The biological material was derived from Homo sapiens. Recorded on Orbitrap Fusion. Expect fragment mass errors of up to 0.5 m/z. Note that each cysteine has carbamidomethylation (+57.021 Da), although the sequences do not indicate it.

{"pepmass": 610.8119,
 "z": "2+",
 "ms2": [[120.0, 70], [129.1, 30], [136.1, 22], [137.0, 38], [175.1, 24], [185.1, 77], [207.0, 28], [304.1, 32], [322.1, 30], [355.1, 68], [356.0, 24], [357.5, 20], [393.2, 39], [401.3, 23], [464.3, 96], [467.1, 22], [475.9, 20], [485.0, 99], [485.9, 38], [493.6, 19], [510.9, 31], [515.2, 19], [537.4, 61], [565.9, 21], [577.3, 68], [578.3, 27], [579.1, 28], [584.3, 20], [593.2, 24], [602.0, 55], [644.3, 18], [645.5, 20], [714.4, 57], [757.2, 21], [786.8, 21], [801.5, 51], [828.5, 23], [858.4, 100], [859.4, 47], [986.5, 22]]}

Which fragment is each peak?
185.1 (y1 +R[+10.0083]); 322.1 (y2 +H); 393.2 (y3 +A); 464.3 (y4 +A); 577.3 (y5 +L); 714.4 (y6 +H); 801.5 (y7 +S); 401.3 (y7++); 858.4 (y8 +G); 986.5 (y9 +Q); 537.4 (y10++ +S); 644.3 (b6); 757.2 (b7 +L); 304.1 (y2-H2O); 207.0 (a2); 602.0 (p-H2O++); 578.3 (y5 M+1); 859.4 (y8 M+1)

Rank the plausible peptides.
* FSQGSHLAAHR[+10.0083] (confidence 99%)

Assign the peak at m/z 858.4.
It is y8 at m/z 858.4: the last 8 residues (GSHLAAHR), charge 1+.

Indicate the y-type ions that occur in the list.
y1, y2, y3, y4, y5, y6, y7, y8, y9 and y10.